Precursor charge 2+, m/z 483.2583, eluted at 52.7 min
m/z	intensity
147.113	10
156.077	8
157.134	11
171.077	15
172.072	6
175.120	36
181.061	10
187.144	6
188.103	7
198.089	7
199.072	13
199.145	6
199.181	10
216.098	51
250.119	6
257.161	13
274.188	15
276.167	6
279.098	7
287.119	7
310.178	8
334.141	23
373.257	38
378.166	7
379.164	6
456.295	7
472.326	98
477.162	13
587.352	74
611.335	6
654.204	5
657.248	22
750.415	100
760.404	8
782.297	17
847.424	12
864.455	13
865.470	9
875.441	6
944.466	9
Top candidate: TNYDVVVR
Estimated probability: 0.99
Other possibilities: none
Mods: none | Chemical formula: C42H68N12O14 | Calculated mass: 964.4978 Da | Explained intensity: 69% | Bond coverage: 7 of 7 | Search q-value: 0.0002 | Precursor neutral mass: 964.502 Da
What each peak is: {"y1": 175.120, "a2": 188.103, "b2-H2O": 198.089, "b2-NH3": 199.072, "int VV": 199.145, "b2": 216.098, "y2-NH3": 257.161, "y2": 274.188, "int YD": 279.098, "y3": 373.257, "int YDV": 378.166, "b3": 379.164, "y4": 472.326, "b4-NH3": 477.162, "y5": 587.352, "y6": 750.415, "y7": 864.455}

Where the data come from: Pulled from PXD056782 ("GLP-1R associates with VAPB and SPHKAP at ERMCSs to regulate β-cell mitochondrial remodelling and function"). The sample was taken from Rattus norvegicus. Sample conditions: material: beta cell line (insulinoma cells); extract: anti-FLAG co-immunoprecipitate, on-bead tryptic digest. Protein digestion was performed with trypsin. Instrument = Q Exactive; fragmentation = HCD.